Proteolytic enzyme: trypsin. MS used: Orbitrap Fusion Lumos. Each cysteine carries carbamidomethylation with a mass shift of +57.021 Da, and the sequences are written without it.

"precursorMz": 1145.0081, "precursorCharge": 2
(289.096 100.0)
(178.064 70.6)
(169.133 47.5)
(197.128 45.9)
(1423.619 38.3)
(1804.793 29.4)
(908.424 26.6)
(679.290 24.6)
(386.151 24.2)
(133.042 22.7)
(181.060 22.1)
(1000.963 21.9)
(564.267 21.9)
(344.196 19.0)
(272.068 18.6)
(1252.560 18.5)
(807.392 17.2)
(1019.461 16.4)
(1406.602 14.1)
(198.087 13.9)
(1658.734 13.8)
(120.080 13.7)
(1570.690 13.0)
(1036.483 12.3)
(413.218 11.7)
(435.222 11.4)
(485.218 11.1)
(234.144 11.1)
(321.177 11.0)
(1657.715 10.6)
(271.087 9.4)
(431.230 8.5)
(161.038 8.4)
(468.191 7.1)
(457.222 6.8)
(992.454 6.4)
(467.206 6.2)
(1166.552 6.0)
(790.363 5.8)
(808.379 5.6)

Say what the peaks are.
289.096 is b2; 169.133 is internal PV-CO; 197.128 is internal PV; 1423.619 is y13; 1804.793 is y16; 908.424 is y8; 679.290 is y6; 386.151 is b3; 133.042 is a1; 1000.963 is y18^2; 564.267 is y5; 344.196 is internal PVF; 272.068 is b2-NH3; 1252.560 is y11; 807.392 is y7; 1019.461 is y9-NH3; 1406.602 is y13-NH3; 120.080 is imm. F; 1570.690 is y14; 1036.483 is y9; 435.222 is y4; 485.218 is b4; 234.144 is y2; 321.177 is y3; 1657.715 is y15; 271.087 is b2-H2O; 431.230 is internal PVFS; 468.191 is b4-NH3; 457.222 is a4; 992.454 is y18-NH3^2; 467.206 is b4-H2O; 790.363 is y7-NH3

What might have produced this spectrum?
CQPVFSFGNSEQTKDENSSK, 0.99